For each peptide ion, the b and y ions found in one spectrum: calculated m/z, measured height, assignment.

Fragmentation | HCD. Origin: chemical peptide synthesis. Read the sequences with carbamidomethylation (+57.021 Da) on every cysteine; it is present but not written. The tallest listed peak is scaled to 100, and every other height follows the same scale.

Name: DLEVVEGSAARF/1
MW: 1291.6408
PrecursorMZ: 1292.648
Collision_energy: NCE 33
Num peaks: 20
229.1183 20 b2
322.1874 7 y2
358.1609 59 b3
393.2245 9 y3
457.2293 56 b4
464.2616 9 y4
551.2936 5 y5
556.2977 21 b5
608.3151 100 y6
685.3403 10 b6
737.3577 8 y7
742.3618 5 b7
829.3938 6 b8
836.4261 6 y8
900.4309 3 b9
935.4945 41 y9
971.4680 2 b10
1064.5371 3 y10
1127.5691 20 b11
1177.6212 87 y11

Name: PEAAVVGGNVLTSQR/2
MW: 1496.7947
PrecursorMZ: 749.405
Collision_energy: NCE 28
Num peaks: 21
175.1190 5 y1
227.1026 33 b2
298.1397 42 b3
303.1775 2 y2
369.1768 62 b4
390.2096 6 y3
468.2453 66 b5
491.2572 12 y4
567.3137 27 b6
604.3413 12 y5
624.3351 4 b7
703.4097 3 y6
795.3995 3 b9
817.4526 4 y7
874.4741 19 y8
931.4955 100 y9
1030.5640 89 y10
1129.6324 27 y11
1200.6696 15 y12
1271.7067 17 y13
1400.7493 5 y14

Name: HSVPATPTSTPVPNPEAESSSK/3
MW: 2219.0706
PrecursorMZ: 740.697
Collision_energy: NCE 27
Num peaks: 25
147.1128 3 y1
345.6821 4 b7^2+
396.2060 10 b8^2+
408.2089 5 y4
417.6956 9 y8^2+
490.2458 3 b10^2+
523.2435 94 y10^2+
538.7722 7 b11^2+
588.3064 6 b12^2+
593.3042 20 b6
608.2886 5 y6
621.3041 16 y12^2+
671.8279 4 y13^2+
791.4046 7 b8
814.3941 2 y16^2+
834.3840 45 y8
878.4366 4 b9
948.4269 5 y9
979.4843 21 b10
998.4971 2 y20^2+
1045.4796 100 y10
1144.5481 4 y11
1175.6055 29 b12
1241.6008 40 y12
1429.6805 3 y14

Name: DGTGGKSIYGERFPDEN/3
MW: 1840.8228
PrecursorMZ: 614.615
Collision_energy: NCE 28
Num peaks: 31
133.0608 98 y1
173.0557 11 b2
262.1034 7 y2
274.1034 11 b3
302.1403 14 b7^2+
331.1248 2 b4
377.1303 2 y3
388.1463 2 b5
474.1831 17 y4
482.2120 2 y8^2+
516.2413 7 b6
563.7437 5 y9^2+
603.2733 28 b7
611.2966 29 b12^2+
621.2515 7 y5
684.8307 29 b13^2+
716.3574 32 b8
733.3572 7 b14^2+
756.3599 6 y13^2+
777.3526 7 y6
784.8706 21 y14^2+
790.8706 61 b15^2+
835.3945 10 y15^2+
855.3919 100 b16^2+
879.4207 4 b9
906.3952 5 y7
936.4421 1 b10
963.4166 22 y8
1126.4800 7 y9
1221.5858 1 b12
1326.5961 1 y11

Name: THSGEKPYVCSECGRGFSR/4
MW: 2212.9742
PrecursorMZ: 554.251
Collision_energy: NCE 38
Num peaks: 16
175.1190 11 y1
239.1139 41 b2
326.1459 4 b3
420.2007 11 y7^2+
466.2408 10 y4
512.2100 4 b5
525.5662 4 y13^3+
528.2380 17 y9^2+
568.2645 6 y14^3+
608.2533 49 y10^2+
640.3049 4 b6
657.7875 41 y11^2+
659.2965 15 y17^3+
739.3192 40 y12^2+
787.8456 100 y13^2+
851.8931 6 y14^2+

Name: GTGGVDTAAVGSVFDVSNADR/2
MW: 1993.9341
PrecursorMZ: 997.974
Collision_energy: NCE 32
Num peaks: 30
159.0764 3 b2
175.1190 25 y1
216.0979 3 b3
273.1194 12 b4
290.1459 3 y2
361.1830 5 y3
372.1878 8 b5
475.2259 6 y4
487.2147 6 b6
562.2579 21 y5
588.2624 4 b7
633.3097 1 y12^2+
659.2995 6 b8
661.3264 34 y6
704.3468 1 y14^2+
730.3366 6 b9
776.3533 12 y7
812.3841 3 y16^2+
829.4050 4 b10
918.9398 1 y19^2+
923.4218 20 y8
973.4585 1 b12
1022.4902 10 y9
1109.5222 16 y10
1166.5437 100 y11
1265.6121 40 y12
1336.6492 39 y13
1407.6863 19 y14
1508.7340 11 y15
1623.7609 13 y16